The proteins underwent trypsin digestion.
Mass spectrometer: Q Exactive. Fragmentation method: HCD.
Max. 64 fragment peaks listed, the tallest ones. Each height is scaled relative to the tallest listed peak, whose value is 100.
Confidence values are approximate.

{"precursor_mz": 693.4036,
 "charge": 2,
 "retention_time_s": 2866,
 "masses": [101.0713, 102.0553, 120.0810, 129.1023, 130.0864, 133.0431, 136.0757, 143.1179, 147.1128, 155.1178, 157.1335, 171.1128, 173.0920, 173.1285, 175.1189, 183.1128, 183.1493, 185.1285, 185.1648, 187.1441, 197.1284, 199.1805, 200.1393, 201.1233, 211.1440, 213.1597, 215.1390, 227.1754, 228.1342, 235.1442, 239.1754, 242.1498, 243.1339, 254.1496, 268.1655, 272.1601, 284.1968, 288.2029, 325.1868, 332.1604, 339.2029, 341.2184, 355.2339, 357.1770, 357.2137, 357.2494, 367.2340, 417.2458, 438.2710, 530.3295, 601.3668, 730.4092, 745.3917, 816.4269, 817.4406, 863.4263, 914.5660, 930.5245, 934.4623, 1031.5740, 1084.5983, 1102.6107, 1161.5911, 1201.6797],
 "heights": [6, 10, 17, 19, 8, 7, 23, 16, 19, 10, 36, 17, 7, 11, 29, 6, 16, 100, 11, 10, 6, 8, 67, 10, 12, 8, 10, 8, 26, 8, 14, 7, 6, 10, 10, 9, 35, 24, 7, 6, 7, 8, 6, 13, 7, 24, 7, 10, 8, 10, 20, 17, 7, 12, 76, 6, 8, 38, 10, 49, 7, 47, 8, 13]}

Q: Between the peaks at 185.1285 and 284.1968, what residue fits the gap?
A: The two peaks differ by 99.0683; this matches valine (V), residue mass 99.0684.

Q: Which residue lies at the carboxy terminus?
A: Arginine, written R.

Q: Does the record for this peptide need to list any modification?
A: No, none to report.

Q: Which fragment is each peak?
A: 175.12 y1, 288.20 y2, 417.25 y3, 530.33 y4, 601.37 y5, 730.41 y6, 817.44 y7, 930.52 y8, 1031.57 y9, 1102.61 y10, 1201.68 y11, 185.13 b2, 284.20 b3, 355.23 b4, 1084.60 y10-H2O, 438.27 b5-H2O, 157.13 a2, 143.12 internal AV-CO, 171.11 internal AV, 173.09 internal AT, 173.13 internal LS-CO, 183.11 internal LS-H2O, 187.14 internal TL-CO, 197.13 internal TL-H2O, 201.12 internal LS, 215.14 internal TL, 242.15 internal AVA, 243.13 internal LE, 254.15 internal VAT-H2O, 272.16 internal VAT, 102.06 Imm-E

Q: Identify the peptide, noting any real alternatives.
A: LAVATLSEALELR (0.99)

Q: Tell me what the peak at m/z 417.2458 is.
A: The ion at m/z 417.2458 is y3, corresponding to the last 3 residues (ELR), charge 1+.

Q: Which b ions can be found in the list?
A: b2, b3 and b4.

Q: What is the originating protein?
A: Alanine racemase (SAMN05660923_01007, A0A1H2V3N4, Tepidimicrobium xylanilyticum), residues 64 to 76.